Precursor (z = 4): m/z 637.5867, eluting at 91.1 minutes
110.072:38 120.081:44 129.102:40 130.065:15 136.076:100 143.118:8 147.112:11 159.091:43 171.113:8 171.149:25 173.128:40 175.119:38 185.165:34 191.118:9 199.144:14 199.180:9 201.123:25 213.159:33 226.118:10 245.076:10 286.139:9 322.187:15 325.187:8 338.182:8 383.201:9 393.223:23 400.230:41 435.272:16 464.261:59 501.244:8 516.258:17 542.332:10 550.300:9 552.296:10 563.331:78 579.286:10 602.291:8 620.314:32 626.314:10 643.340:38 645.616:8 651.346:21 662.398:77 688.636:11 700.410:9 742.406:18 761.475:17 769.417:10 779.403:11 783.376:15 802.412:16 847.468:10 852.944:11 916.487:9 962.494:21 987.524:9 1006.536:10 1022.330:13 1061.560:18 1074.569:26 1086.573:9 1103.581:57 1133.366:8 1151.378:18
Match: KLEGTNVTTYSLHPGAVQTDIFR
Conf.: 99%
Formula: C113H179N31O36
Monoisotopic mass: 2546.3129 Da
Intensity explained: 36%
Protein: Uncharacterized protein (GEV33_008517, A0A8J6HH50)
Residues: 565-587
Measured neutral mass: 2546.318 Da
Order not fixed by the main ion series: K1-N6, Y10-H13, G15-V17
Identified fragments: 110.072 immonium H; 120.081 immonium F; 136.076 immonium Y; 175.119 y1; 226.118 int PGA; 322.187 y2; 325.187 int PGAV; 338.182 int SLH; 435.272 y3; 501.244 int YSLH; 550.300 y4; 552.296 y10²⁺; 626.314 b6-NH3; 643.340 b6; 651.346 y5; 742.406 b7; 779.403 y6; 802.412 y14²⁺; 852.944 y15²⁺; 1006.536 y9; 1086.573 y10-NH3; 1103.581 y10

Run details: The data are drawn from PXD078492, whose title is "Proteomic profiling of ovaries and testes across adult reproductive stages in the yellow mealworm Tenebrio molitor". Organism(s): Tenebrio molitor. Conditions of this sample: material: ovary; time: 1 days post-eclosion. enzyme=trypsin. Mass spectrometer: Q Exactive HF. Fragmentation method: HCD.